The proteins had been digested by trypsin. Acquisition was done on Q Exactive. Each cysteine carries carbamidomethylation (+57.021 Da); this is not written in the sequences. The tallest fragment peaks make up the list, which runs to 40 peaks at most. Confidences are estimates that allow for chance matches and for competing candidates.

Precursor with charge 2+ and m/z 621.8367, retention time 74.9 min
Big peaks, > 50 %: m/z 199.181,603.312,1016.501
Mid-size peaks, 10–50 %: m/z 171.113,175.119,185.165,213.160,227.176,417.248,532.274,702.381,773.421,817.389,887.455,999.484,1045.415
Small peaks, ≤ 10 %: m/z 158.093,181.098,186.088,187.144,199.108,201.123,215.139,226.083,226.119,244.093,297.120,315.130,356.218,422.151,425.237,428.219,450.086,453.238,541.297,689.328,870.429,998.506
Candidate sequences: {"LIENAVADLER": "99%"}
Mods: none
Calculated monoisotopic mass: 1241.6616 Da
Peak labels:
199.181 a2
1016.501 y9
603.312 y5
702.381 y6
887.455 y8
227.176 b2
417.248 y3
175.119 y1
773.421 y7
999.484 y9-NH3
171.113 int. AV
532.274 y4
244.093 int. EN
315.130 int. ENA
541.297 b5
297.120 int. ENA-H2O
226.083 int. EN-H2O
870.429 y8-NH3
453.238 b4-NH3
186.088 int. NA
158.093 y1-NH3
356.218 b3